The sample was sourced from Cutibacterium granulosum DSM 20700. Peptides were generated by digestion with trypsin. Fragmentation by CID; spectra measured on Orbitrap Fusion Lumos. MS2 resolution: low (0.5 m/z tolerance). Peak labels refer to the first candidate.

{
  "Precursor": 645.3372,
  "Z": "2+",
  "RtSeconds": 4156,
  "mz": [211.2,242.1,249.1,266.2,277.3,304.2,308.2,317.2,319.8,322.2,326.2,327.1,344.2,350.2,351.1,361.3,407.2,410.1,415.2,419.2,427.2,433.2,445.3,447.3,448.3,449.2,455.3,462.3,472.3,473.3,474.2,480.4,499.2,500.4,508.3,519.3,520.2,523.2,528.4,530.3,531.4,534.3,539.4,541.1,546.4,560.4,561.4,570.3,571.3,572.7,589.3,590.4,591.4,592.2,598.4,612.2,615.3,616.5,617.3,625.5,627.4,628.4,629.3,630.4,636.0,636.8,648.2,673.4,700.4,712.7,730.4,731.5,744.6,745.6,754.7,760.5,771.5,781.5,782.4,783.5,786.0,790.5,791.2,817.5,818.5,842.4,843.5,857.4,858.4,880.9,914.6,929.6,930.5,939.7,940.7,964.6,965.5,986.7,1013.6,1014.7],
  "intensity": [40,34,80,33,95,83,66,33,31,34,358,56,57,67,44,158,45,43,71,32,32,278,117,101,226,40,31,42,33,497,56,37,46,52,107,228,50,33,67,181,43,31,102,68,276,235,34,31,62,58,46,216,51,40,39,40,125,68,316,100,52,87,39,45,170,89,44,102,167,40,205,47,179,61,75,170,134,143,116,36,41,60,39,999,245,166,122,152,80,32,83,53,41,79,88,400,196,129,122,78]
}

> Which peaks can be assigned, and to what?
361.3 is y2 +WR; 448.3 is y3 +S; 519.3 is y4 +A; 590.4 is y5 +A; 760.5 is y7 +LG; 817.5 is y8 +G; 964.6 is y9 +F; 539.4 is y10²⁺ +L; 326.2 is b3 +DPL; 473.3 is b4 +F; 530.3 is b5 +G; 700.4 is b7 +LG; 771.5 is b8 +A; 842.4 is b9 +A; 929.6 is b10 +S; 344.2 is y2-NH3; 308.2 is b3-H2O; 455.3 is b4-H2O; 625.5 is b6-H2O; 445.3 is a4; 449.2 is y3 isotope; 474.2 is b4 isotope; 520.2 is y4 isotope; 531.4 is b5 isotope; 591.4 is y5 isotope; 818.5 is y8 isotope; 965.5 is y9 isotope

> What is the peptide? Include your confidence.
DPLFGLGAASWR
Confidence in the match: 99%

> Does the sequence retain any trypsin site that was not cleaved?
It has none.

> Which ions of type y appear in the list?
y2, y3, y4, y5, y7, y8, y9 and y10.

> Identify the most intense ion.
The peak at m/z 817.5 comes from y8, that is, the last 8 residues (GLGAASWR), charge 1+.